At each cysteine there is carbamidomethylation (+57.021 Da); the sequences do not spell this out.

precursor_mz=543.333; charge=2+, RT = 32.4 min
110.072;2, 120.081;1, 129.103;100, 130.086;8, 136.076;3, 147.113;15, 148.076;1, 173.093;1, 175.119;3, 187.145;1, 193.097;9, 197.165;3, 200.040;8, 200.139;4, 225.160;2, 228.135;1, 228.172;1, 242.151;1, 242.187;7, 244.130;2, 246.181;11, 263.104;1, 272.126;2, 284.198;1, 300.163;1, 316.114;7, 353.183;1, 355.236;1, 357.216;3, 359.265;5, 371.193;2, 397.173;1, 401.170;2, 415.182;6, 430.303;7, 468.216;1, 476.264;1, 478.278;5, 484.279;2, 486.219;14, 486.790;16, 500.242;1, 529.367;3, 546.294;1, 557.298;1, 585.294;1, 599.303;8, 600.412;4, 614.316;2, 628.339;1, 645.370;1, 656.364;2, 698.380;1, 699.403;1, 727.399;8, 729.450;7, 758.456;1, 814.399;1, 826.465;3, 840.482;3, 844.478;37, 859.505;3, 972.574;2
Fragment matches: 147.113: y1 +K | 246.181: y2 +V | 359.265: y3 +I | 430.303: y4 +A | 529.367: y5 +V | 600.412: y6 +A | 729.450: y7 +E | 844.478: y8 +D | 972.574: y9 +K | 486.790: y9^2+ | 242.187: b2 +LK | 357.216: b3 +D | 557.298: b5 +EA | 656.364: b6 +V | 727.399: b7 +A | 840.482: b8 +I | 129.103: y1-H2O | 130.086: y1-NH3 | 228.172: y2-H2O | 826.465: y8-H2O | 478.278: y9-NH3^2+ | 225.160: b2-NH3 | 699.403: a7 | 242.151: AVA internal | 244.130: KD internal | 284.198: VAI internal | 316.114: DEA internal | 355.236: AVAI internal | 371.193: EAVA internal | 415.182: DEAV internal
Candidate peptides:
1. LKDEAVAIVK (0.99)
Mods: none
Molecular formula: C49H88N12O15
Theoretical neutral mass: 1084.6492 Da
From protein: Xaa-Pro dipeptidase (GEV33_007111, A0A8J6HBC0)
Protein positions: 412-421
Organism: Tenebrio molitor
Residues the ladder does not order: none

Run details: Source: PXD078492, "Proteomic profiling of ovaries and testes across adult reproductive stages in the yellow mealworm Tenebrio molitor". Sample organism: Tenebrio molitor. Gonad proteins digested to peptides; EASY-nLC 1200 with C18 trap and 15 cm analytical column, 120-min gradient, Q Exactive HF, data-dependent acquisition. Experimental condition: material: ovary; time: 1 days post-eclosion. Proteolysis: trypsin. Mass spectrometer Q Exactive HF, fragmentation HCD.